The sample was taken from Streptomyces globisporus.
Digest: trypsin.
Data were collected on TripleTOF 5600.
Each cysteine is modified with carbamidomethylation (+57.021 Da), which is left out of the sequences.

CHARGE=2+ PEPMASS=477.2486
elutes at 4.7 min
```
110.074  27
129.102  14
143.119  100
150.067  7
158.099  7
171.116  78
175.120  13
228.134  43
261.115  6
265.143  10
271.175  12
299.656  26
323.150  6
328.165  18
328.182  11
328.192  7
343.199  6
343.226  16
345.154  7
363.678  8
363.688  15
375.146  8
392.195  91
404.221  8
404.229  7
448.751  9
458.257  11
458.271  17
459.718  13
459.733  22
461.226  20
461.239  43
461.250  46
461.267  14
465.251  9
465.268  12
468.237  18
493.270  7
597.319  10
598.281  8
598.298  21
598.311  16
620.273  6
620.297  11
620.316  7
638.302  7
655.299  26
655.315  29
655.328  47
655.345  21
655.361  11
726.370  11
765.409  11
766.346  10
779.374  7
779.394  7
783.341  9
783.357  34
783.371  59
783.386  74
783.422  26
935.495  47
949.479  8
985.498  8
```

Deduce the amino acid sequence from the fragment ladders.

Precursor m/z 477.2486, charge 2+, neutral mass 952.483 Da.

Start at 19.018 (water plus a proton) and follow the y series from the C-terminus:
y1 175.120: +156.102 = R
y3 404.229: +229.109 = a gap (could be Q + T, in either order)
y4 461.250: +57.021 = G
y5 598.311: +137.061 = H
y6 655.328: +57.017 = G
y7 726.370: +71.042 = A
y8 783.386: +57.016 = G
MH+ - last y ion: 170.10 = a gap (could be A + V, or G + L/I, in either order)

Start at 1.007 (a proton) and follow the b series from the N-terminus:
b2 171.116: +170.109 = a gap (could be A + V, or G + L/I, in either order)
b3 228.134: +57.018 = G
b? 779.374: +551.240 = residues not identified by this step
Last b ion to MH+ minus water: 156.11 = R

Result: [170.109 Da]GAGHG[229.109 Da]R, incomplete where a mass is shown.

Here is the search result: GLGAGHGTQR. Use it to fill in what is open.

170.109 Da is GL, whose residues add up to 170.106.
229.109 Da is TQ, whose residues add up to 229.106.
Calculated mass 952.484 Da; observed 952.483 Da.

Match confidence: very high
Fragment assignments:
110.074  Imm-H
143.119  a2
171.116  b2
175.120  y1
228.134  b3
299.656  y5^2
323.150  int. GAGH
328.165  y6^2
363.688  y7^2
392.195  y8^2
404.229  y3
461.250  y4
468.237  p-H2O^2
598.311  y5
638.302  y6-NH3
655.328  y6
726.370  y7
766.346  y8-NH3
779.374  b9
783.386  y8